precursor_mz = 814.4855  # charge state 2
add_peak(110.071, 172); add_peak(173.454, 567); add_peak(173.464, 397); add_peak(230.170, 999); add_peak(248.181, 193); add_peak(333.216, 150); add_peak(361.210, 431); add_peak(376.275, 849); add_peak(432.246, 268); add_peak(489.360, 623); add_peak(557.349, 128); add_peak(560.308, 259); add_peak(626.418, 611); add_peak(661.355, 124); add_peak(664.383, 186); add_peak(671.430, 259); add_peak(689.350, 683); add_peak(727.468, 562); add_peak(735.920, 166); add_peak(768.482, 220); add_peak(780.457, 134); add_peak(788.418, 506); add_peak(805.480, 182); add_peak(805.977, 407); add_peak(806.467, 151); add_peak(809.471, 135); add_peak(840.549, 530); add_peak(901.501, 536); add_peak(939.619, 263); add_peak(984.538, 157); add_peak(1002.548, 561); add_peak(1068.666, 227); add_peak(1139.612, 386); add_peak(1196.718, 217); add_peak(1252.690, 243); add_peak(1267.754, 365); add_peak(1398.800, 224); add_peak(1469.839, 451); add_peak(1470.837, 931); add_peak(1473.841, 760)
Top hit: [+229.1629]-MAQEVLTHLK[+229.1629] (0.99)
Mods: a TMT 6/10/11-plex tag on the N-terminus and a TMT 6/10/11-plex tag on K10 | Calculated monoisotopic mass: 1626.9533 Da | Mass error: +1.9 ppm | Intensity explained: 68% | Backbone bonds with an ion: 9 of 9 | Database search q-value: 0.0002 | Source protein: Exportin-1 (XPO1, O14980) | Position in protein: 45-54 | Precursor neutral mass: 1626.956 Da | Order not shown by the fragments: none
Labelled peaks: 376.28 y1, 489.36 y2, 626.42 y3, 727.47 y4, 840.55 y5, 939.62 y6, 1068.67 y7, 1196.72 y8, 1267.75 y9, 361.21 b1, 432.25 b2, 560.31 b3, 689.35 b4, 788.42 b5, 901.50 b6, 1002.55 b7, 1139.61 b8, 1252.69 b9, 984.54 b7-H2O, 333.22 a1, 661.36 a4, 805.48 prec-H2O^2, 805.98 prec-NH3^2, 110.07 H immonium, 230.17 tag ion

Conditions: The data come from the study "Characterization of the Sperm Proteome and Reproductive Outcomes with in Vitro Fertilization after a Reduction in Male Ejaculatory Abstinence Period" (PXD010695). The sample under study is from Homo sapiens. Sample details: material: sperm from semen; clinical group: normal. Proteolysis was carried out with trypsin. Spectra were recorded on Orbitrap Fusion using HCD fragmentation.